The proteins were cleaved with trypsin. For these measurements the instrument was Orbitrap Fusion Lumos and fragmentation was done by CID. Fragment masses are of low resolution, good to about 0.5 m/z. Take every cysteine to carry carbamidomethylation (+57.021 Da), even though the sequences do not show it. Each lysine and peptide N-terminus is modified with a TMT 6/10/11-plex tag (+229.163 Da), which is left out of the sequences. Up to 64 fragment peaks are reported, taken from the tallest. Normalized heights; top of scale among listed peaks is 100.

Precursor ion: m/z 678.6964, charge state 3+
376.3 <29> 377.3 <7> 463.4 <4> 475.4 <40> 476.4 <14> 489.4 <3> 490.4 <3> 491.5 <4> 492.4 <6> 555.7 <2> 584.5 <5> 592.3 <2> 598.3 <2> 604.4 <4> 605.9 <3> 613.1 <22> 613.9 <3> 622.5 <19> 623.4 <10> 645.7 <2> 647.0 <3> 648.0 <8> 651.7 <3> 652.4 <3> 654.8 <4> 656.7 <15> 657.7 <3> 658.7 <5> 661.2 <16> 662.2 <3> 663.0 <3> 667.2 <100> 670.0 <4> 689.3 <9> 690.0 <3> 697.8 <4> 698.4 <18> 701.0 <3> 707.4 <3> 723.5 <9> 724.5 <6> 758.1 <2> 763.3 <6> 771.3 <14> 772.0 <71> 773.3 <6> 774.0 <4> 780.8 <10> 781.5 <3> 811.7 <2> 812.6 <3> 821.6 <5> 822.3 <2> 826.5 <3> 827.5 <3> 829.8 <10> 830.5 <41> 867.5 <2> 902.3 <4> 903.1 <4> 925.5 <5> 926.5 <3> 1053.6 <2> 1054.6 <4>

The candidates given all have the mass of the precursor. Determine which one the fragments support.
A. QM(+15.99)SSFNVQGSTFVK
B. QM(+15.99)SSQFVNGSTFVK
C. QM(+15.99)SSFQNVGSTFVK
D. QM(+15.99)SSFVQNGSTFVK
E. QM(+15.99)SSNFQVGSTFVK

Which one? D, QM(+15.99)SSFVQNGSTFVK.

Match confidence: high, 99%
Fragment ions:
mz,ion
475.4,y2
376.3,y1
613.1,b9++
622.5,y3
656.7,b10++
476.4,y2 13C
780.8,b12++
623.4,y3 13C
723.5,y4
377.3,y1 13C
925.5,b6
491.5,y7++
926.5,b6 13C
826.5,b5
1053.6,b7
592.3,b3
867.5,y6